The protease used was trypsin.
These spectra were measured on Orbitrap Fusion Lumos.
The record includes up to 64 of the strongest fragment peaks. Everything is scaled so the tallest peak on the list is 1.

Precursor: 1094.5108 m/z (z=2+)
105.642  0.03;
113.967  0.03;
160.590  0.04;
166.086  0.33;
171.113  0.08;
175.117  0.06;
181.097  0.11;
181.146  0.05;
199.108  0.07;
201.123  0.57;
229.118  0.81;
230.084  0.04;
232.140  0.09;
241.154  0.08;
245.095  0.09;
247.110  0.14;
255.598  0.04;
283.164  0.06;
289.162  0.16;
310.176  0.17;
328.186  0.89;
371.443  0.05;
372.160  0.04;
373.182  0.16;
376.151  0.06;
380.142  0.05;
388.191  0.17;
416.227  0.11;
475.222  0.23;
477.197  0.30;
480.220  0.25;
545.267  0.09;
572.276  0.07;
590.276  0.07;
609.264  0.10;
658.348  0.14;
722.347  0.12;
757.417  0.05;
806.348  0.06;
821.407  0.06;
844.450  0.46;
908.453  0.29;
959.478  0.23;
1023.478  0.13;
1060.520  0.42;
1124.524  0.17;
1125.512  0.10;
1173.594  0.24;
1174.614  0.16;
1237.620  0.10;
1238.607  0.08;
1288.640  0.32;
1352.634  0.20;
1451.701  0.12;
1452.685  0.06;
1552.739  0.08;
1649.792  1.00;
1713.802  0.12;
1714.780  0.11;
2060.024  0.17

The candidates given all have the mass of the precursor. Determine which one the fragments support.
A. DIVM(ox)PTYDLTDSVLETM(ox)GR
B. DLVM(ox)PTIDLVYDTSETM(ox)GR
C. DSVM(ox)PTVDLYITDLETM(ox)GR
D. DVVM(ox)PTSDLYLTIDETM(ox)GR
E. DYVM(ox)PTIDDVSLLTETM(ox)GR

A
Ion types: b and y; matched: 16 for A, 9 for B, 5 for C, 4 for D and 6 for E.

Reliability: almost certain
Peak labels:
y1	175.12
y2	232.14
y4	480.22
y5	609.26
y6	722.35
y7	821.41
y8	908.45
y9	1023.48
y10	1124.52
y11	1237.62
y12	1352.63
y15	1713.80
b2	229.12
b3	328.19
b4	475.22
b5	572.28
y4-CH4SO	416.23
y5-CH4SO	545.27
y6-CH4SO	658.35
y7-CH4SO	757.42
y8-CH4SO	844.45
y9-CH4SO	959.48
y10-CH4SO	1060.52
y12-CH4SO	1288.64
y13-CH4SO	1451.70
y14-CH4SO	1552.74
y15-CH4SO	1649.79
b3-H2O	310.18
a2	201.12
internal-PT-CO	171.11
internal-PT-H2O	181.10
internal-PT	199.11
internal-M(ox)P	245.10
internal-VM(ox)	247.11
internal-TYD	380.14
internal-PTYD	477.20